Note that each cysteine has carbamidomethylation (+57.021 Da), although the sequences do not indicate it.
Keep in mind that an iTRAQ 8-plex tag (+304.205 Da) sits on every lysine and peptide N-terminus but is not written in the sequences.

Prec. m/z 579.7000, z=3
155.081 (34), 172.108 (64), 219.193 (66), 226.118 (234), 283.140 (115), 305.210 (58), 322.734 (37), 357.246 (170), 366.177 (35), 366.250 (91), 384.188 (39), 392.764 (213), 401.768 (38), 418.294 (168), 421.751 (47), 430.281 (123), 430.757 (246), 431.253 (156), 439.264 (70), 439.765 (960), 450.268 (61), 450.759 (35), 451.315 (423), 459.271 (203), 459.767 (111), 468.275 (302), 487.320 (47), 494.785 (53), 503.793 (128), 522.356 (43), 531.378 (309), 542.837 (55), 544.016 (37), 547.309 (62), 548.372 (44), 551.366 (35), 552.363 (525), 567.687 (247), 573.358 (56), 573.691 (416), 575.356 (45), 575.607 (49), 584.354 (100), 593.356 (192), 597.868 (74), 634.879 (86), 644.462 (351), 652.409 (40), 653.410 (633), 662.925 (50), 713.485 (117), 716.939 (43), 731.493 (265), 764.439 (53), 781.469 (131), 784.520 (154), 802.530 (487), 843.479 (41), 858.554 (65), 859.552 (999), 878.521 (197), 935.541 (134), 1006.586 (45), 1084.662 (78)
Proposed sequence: LLLSAGPQTTK
Assignment confidence: near certain, 99%
Elemental formula: C64[13C]14H137N19[15N]2O22
Explained intensity: 76%
Protein's organism: Phaeodactylum tricornutum
Residues the ladder does not order: none
Annotated peaks: internal-GP 155.081 | internal-PQ 226.118 | internal-GPQ 283.140 | intact tag 305.210 | internal-GPQT 384.188 | b1 418.294 | y5-H2O^2 430.757 | y5-NH3^2 431.253 | y5^2 439.765 | y1 451.315 | y6-H2O^2 459.271 | y6^2 468.275 | y7-H2O^2 494.785 | y7^2 503.793 | b2 531.378 | y8^2 547.309 | y2 552.363 | precursor-H2O^3 573.691 | b3 644.462 | y3 653.410 | b4-H2O 713.485 | b4 731.493 | y4-NH3 764.439 | y4 781.469 | b5-H2O 784.520 | b5 802.530 | b6 859.552 | y5 878.521 | y6 935.541 | y7 1006.586 | b8 1084.662

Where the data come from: Organism(s): Phaeodactylum tricornutum. The protease used was trypsin. The mass spectrometer was LTQ Orbitrap Velos.